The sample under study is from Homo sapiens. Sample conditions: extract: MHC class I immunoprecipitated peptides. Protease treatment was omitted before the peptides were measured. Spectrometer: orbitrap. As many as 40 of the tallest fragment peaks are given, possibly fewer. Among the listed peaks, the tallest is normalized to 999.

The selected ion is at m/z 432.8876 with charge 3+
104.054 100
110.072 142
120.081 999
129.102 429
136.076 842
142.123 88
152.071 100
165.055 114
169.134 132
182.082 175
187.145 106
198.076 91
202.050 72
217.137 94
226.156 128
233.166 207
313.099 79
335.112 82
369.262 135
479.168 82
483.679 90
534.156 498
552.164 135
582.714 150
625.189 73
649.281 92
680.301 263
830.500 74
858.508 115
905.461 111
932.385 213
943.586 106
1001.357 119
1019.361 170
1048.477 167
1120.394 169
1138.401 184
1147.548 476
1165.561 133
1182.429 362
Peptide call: FLMPKPTHYY 90%
Elemental formula: C64H89N13O14S; Monoisotopic mass: 1295.6373 Da; Bonds covered: 3 of 9; Protein's organism: Homo sapiens; Neutral mass: 1295.641 Da; Order not shown by the fragments: F1-M3, P4-K5, P6-Y9
Annotation:
| m/z | ion |
|---|---|
| 182.082 | y1 |
| 680.301 | y5 |
| 905.461 | y7 |
| 233.166 | a2 |
| 104.054 | M immonium |
| 110.072 | H immonium |
| 120.081 | F immonium |
| 136.076 | Y immonium |